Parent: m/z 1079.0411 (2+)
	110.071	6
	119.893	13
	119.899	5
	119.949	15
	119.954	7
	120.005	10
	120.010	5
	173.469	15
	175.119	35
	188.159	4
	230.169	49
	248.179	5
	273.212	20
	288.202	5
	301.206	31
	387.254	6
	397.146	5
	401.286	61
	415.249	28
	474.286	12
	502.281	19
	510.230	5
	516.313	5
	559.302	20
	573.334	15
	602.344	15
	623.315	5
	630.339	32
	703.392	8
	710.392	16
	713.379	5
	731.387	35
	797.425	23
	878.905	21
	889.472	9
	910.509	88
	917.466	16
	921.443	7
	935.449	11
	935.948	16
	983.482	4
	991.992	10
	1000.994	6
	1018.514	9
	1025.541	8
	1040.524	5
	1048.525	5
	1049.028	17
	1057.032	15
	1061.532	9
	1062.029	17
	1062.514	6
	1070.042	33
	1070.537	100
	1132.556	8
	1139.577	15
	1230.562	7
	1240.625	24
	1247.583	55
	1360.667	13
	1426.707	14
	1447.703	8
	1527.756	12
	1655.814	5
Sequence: (+229.16)-ANSGATWTNDISHGDLIR, near certain
Modifications: a TMT 6/10/11-plex tag on the N-terminus | Formula: C89[13C]4H146N27[15N]O31 | Taxon: Chaetomium thermophilum
Annotation: H immonium at 110.071 | y1+ at 175.119 | tag ion at 230.169 | a1+ at 273.212 | y2+ at 288.202 | b1+ at 301.206 | a2+ at 387.254 | internal SHGD at 397.146 | y3+ at 401.286 | b2+ at 415.249 | a3+ at 474.286 | b3+ at 502.281 | y4+ at 516.313 | b4+ at 559.302 | y5+ at 573.334 | a5+ at 602.344 | b5+ at 630.339 | a6+ at 703.392 | y6+ at 710.392 | b6-H2O+ at 713.379 | b6+ at 731.387 | y7+ at 797.425 | b15++ at 878.905 | a7+ at 889.472 | y8+ at 910.509 | b7+ at 917.466 | b16++ at 935.449 | b16++ 13C at 935.948 | b17-NH3++ at 983.482 | b17++ at 991.992 | b8+ at 1018.514 | y9+ at 1025.541 | precursor-H2O++ at 1070.042 | precursor-NH3++ at 1070.537 | b9+ at 1132.556 | y10+ at 1139.577 | b10-NH3+ at 1230.562 | y11+ at 1240.625 | b10+ at 1247.583 | b11+ at 1360.667 | y12+ at 1426.707 | b12+ at 1447.703 | y13+ at 1527.756 | y15+ at 1655.814

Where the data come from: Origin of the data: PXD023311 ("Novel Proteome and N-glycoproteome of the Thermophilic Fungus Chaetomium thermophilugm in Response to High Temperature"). Species of origin: Thermochaetoides thermophila. Experimental condition: strain: CGMCC 3.17990; material: mycelium; medium: CCM medium; time: 3 days growth; temperature: 30, 50 and 55 °C mixed in one TMT set; fraction: 17. Enzyme used for proteolysis: trypsin. Spectra were recorded on Q Exactive Plus using HCD fragmentation.